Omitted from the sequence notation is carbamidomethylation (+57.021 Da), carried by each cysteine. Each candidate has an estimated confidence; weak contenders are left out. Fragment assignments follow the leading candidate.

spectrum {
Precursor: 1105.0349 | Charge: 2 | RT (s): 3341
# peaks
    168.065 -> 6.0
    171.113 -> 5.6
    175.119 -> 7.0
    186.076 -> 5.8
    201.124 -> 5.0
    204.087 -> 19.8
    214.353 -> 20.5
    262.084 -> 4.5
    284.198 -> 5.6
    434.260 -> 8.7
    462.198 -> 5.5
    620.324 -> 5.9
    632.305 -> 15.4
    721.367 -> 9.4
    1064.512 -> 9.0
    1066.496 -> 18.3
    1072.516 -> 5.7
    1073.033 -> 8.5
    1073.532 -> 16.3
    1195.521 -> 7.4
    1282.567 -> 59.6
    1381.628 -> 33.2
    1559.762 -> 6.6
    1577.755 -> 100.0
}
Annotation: 434.260: y4 | 620.324: y6 +AD | 721.367: y7 +T | 1066.496: y10 +TED | 1195.521: y11 +E | 1282.567: y12 +S | 1381.628: y13 +V | 1577.755: y15 +PV | 171.113: b2 +VA | 284.198: b3 +L | 632.305: b6 +SNM[+15.9949] | 1559.762: y15-H2O | 1073.033: parent-CH4SO^2 | 201.124: int(LS) | 262.084: int(NM[+15.9949]) | 462.198: int(LSNM[+15.9949]) | 1073.532: parent-CH4SO^2 M+1
Rank 1: VALSNM[+15.9949]PVVSETEDTADSSLK
Confidence: 0.99
Not ruled out: -
Modifications: oxidation on M6; Monoisotopic mass: 2208.0468 Da; Intensity explained: 81%; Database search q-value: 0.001

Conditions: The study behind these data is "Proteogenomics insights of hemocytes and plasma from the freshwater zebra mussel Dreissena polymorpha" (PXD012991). Organism of origin: Dreissena polymorpha. Proteogenomic study of zebra mussel hemolymph combining RNA-seq-derived protein databases with shotgun proteomics to discover immune proteins in hemocytes and plasma. Four hemolymph-derived protein samples were analysed. The digest was prepared with trypsin. The data come from Q Exactive.